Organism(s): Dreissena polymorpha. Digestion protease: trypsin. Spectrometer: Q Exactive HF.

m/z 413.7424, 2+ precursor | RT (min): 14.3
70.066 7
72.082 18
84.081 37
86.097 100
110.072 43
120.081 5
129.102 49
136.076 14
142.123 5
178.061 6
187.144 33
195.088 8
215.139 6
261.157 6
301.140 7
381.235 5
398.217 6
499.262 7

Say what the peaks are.
y(2) +NK 261.157 | y(3) +H 398.217 | y(4) +T 499.262 | b(2) +LT 215.139 | y(1)-H2O 129.102 | a(2) 187.144 | immonium K-NH3 84.081 | immonium L/I 86.097 | immonium H 110.072

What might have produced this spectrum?
LTLTHNK
Certainty: 98%

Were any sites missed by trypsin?
Count: 0.

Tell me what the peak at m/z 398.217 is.
The peak at m/z 398.217 belongs to y(3), i.e. the last 3 residues (HNK), charge 1+.